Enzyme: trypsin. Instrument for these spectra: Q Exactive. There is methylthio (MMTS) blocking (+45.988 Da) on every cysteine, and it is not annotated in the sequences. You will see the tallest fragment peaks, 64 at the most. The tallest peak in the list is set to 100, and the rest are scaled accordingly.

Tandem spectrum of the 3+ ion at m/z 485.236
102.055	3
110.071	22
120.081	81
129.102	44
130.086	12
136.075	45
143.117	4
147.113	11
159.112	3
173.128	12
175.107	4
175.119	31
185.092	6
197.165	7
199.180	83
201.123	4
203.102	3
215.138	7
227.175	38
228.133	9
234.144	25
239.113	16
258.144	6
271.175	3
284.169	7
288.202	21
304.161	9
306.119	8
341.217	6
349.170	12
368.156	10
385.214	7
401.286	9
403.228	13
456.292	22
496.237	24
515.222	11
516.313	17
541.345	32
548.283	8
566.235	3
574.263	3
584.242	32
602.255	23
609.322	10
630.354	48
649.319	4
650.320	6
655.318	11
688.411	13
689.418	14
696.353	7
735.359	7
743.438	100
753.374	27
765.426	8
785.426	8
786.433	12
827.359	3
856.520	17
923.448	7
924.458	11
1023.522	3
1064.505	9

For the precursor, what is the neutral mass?
Multiplying (m/z − 1.00728) by 3 gives a neutral mass of 1452.686 Da.

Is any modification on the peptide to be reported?
The answer is no.

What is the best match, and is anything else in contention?
1. HTEFSVGSLFDSK (99%)

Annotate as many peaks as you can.
y1 at 147.113; y2 at 234.144; y3 at 349.170; y4 at 496.237; y5 at 609.322; y6 at 696.353; y7 at 753.374; b2 at 239.113; b3 at 368.156; b4 at 515.222; b5 at 602.255; y1-H2O at 129.102; y1-NH3 at 130.086; y7-H2O at 735.359; b5-H2O at 584.242; b8-H2O at 827.359; a5 at 574.263; internal GSL at 258.144; E immonium at 102.055; H immonium at 110.071; F immonium at 120.081

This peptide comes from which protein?
Outer spore wall protein 7 (OSW7, P43611), residues 41 to 53.